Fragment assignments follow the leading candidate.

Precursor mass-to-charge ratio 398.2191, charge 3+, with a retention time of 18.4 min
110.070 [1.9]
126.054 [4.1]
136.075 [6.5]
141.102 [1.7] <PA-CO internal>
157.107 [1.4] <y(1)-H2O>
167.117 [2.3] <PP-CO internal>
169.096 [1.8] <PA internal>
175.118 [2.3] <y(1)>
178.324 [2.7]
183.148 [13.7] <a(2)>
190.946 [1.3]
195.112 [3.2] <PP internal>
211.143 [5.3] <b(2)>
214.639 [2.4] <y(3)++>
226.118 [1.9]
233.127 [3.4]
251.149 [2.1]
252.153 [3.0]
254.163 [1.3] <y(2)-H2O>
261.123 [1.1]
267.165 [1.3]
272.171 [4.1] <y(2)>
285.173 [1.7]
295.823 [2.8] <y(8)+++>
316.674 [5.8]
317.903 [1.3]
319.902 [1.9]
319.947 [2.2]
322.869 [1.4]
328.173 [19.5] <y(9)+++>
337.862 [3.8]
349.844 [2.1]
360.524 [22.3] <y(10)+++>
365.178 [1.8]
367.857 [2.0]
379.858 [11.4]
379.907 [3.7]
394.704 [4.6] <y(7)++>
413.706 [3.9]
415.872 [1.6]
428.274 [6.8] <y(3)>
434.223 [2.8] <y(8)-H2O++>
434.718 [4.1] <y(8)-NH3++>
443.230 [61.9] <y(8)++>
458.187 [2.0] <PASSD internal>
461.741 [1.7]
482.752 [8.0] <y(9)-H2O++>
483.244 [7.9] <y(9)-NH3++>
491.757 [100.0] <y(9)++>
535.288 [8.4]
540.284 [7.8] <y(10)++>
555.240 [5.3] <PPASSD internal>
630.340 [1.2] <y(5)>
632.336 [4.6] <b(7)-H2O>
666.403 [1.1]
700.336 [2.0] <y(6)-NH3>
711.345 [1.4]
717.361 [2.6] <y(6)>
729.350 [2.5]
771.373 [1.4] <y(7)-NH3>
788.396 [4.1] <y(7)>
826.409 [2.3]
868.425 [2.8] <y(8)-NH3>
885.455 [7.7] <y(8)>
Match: LPPPASSDRPR [99%]
PTMs: none
Formula: C51H85N17O16
Theoretical neutral mass: 1191.6360 Da
Error: -0.5 ppm
Bonds covered: 9 of 10
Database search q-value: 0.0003
Measured neutral mass: 1191.635 Da
Stretches of unproven order: S7-D8

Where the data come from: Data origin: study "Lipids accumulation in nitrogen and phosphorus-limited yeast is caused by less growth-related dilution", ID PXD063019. Species in the dataset: Yarrowia lipolytica and Rhodotorula toruloides. Enzyme: trypsin. Note that fragmentation was by HCD.